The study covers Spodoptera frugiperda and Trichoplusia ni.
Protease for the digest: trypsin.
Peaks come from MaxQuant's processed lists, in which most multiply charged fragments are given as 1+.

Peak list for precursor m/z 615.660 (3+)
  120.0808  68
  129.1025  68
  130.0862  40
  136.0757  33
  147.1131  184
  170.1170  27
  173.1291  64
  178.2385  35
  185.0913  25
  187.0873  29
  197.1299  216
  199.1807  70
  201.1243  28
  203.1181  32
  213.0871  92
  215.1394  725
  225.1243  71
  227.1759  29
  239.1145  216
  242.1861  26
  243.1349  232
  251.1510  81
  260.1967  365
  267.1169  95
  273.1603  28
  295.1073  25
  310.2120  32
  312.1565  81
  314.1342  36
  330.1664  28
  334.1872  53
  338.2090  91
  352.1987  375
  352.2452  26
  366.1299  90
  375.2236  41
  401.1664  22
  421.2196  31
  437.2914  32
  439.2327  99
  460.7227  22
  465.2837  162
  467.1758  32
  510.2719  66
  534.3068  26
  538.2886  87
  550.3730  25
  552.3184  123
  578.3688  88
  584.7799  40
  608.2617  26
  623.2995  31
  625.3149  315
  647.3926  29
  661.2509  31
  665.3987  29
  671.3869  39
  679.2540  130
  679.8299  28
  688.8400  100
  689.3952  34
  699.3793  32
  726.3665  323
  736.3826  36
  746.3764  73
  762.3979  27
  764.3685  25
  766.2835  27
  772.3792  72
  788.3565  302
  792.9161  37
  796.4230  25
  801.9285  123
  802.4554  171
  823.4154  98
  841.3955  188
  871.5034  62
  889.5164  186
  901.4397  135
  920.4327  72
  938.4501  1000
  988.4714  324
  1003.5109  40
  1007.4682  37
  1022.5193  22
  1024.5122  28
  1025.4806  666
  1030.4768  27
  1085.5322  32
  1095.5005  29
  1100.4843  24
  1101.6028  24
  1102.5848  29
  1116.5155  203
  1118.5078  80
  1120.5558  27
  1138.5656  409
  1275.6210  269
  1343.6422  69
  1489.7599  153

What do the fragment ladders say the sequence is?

Charge 3+ and m/z 615.660 put the neutral mass of the precursor at 1843.958 Da.

Take water plus a proton (19.018) as the start and read the y series from the C-terminus:
y1 147.1131: +128.0953 = K
y2 260.1967: +113.0836 = L/I
y3 375.2236: +115.0269 = D
y4 538.2886: +163.0650 = Y
y5 625.3149: +87.0263 = S
y6 726.3665: +101.0516 = T
y7 841.3955: +115.0290 = D
y8 938.4501: +97.0546 = P
y9 1025.4806: +87.0305 = S
y10 1138.5656: +113.0850 = L/I
y11 1275.6210: +137.0554 = H
y13 1489.7599: +214.1389 = a gap consistent with L/I + T
MH+ minus the last y ion: 355.21 = a gap that this step does not resolve

Partial sequence: [355.21 Da][214.1389 Da]HLSPDTSYDLK. Any L could be I.

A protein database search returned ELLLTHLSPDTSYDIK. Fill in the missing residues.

ELL accounts for the 355.21 gap (calc. 355.211).
LT accounts for the 214.1389 gap (calc. 214.132).
Calculated mass 1843.957 Da; observed 1843.958 Da.

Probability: 0.99
Peak assignments:
m/z 147.1131: y(1)
m/z 260.1967: y(2)
m/z 375.2236: y(3)
m/z 538.2886: y(4)
m/z 625.3149: y(5)
m/z 726.3665: y(6)
m/z 841.3955: y(7)
m/z 938.4501: y(8)
m/z 1025.4806: y(9)
m/z 1138.5656: y(10)
m/z 1275.6210: y(11)
m/z 688.8400: y(12)++
m/z 1489.7599: y(13)
m/z 801.9285: y(14)++
m/z 243.1349: b(2)
m/z 129.1025: y(1)-H2O
m/z 130.0862: y(1)-NH3
m/z 242.1861: y(2)-H2O
m/z 920.4327: y(8)-H2O
m/z 460.7227: y(8)-H2O++
m/z 1007.4682: y(9)-H2O
m/z 1120.5558: y(10)-H2O
m/z 679.8299: y(12)-H2O++
m/z 736.3826: y(13)-H2O++
m/z 792.9161: y(14)-H2O++
m/z 225.1243: b(2)-H2O
m/z 338.2090: b(3)-H2O
m/z 689.3952: b(6)-H2O
m/z 889.5164: b(8)-H2O
m/z 1101.6028: b(10)-H2O
m/z 215.1394: a(2)
m/z 173.1291: internal LS-CO
m/z 185.0913: internal SP
m/z 199.1807: internal LL-CO
m/z 201.1243: internal LS
m/z 213.0871: internal PD
m/z 227.1759: internal LL
m/z 239.1145: internal TH
m/z 251.1510: internal HL
m/z 314.1342: internal PDT
m/z 334.1872: internal LTH-H2O
m/z 352.1987: internal LTH
m/z 366.1299: internal SYD
m/z 401.1664: internal SPDT
m/z 439.2327: internal THLS
m/z 465.2837: internal LLTH
m/z 467.1758: internal DTSY
m/z 679.2540: internal PDTSYD
m/z 136.0757: imm Y